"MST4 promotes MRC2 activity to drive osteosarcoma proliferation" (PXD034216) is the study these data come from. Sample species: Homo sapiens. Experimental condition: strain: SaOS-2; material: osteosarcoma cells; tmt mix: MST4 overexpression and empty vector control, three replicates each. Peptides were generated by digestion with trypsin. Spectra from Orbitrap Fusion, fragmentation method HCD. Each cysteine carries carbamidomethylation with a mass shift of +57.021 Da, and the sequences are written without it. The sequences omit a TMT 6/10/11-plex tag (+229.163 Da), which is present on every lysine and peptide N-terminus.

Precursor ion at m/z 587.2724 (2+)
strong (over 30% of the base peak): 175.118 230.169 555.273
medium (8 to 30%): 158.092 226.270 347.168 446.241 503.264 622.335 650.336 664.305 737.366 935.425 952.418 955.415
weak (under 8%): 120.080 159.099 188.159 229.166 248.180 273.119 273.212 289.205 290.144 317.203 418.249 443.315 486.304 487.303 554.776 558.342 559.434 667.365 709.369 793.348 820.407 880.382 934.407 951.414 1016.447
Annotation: 120.080 [immonium F], 158.092 [y1-17], 175.118 [y1], 230.169 [whole tag], 273.119 [y2-17], 289.205 [a1], 290.144 [y2], 317.203 [b1], 418.249 [a2], 446.241 [b2], 503.264 [b3], 555.273 [parent-64(2+)], 622.335 [a4], 650.336 [b4], 664.305 [y6-64], 709.369 [a5], 737.366 [b5], 793.348 [y7-64], 820.407 [b6-64], 935.425 [b7-64]
Best match: SEGFSM(ox)DR
Probability correct: 0.99
Mods: oxidation on M6; Chemical formula: C45[13C]4H77N12[15N]O18S; Monoisotopic mass: 1172.5335 Da; Precursor error: -2.8 ppm; Intensity explained: 72%; Cleavages seen: 7 of 7; Protein: Hepatoma-derived growth factor-related protein 2 (HDGFL2, Q7Z4V5); Position in protein: 454-461; Stretches of unproven order: none